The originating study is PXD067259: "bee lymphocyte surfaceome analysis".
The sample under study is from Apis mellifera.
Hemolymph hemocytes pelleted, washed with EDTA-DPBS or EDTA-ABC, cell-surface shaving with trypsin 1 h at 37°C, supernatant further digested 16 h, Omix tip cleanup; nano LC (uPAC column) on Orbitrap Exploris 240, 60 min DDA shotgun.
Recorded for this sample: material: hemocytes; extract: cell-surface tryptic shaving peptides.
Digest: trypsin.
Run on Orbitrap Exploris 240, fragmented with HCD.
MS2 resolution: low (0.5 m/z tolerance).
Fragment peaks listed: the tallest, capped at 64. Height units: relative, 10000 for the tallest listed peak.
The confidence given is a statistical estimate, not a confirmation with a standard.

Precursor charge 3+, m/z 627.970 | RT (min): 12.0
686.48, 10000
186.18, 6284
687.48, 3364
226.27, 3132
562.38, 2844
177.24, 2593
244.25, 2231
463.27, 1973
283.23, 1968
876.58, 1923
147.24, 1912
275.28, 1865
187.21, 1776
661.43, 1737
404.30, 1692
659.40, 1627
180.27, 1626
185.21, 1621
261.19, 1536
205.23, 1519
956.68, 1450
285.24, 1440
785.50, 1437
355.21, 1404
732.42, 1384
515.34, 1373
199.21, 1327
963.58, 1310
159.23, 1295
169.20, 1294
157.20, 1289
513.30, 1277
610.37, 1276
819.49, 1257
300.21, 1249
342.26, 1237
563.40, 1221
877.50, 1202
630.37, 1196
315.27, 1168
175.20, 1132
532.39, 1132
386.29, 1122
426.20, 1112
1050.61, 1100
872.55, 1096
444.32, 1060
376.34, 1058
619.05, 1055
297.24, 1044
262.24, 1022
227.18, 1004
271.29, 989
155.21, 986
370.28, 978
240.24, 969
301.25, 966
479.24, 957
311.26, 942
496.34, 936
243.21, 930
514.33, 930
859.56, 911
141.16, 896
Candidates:
1. ANVGPQSGPSDSVGPQEGAK (prob. 0.99)
Molecular formula: C77H124N24O31; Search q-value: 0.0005; Observed mass: 1880.888 Da; Order not fixed by the main ion series: A1-N2, P5-D11, G18-A19
Labelled peaks: [(147.24, "y1 +K"), (275.28, "y3 +GA"), (404.30, "y4 +E"), (532.39, "y5 +Q"), (315.27, "y6(2+) +P"), (686.48, "y7 +G"), (785.50, "y8 +V"), (872.55, "y9 +S"), (186.18, "b2 +AN"), (285.24, "b3 +V"), (342.26, "b4 +G"), (386.29, "y4-H2O"), (515.34, "y5-NH3"), (687.48, "y7+i")]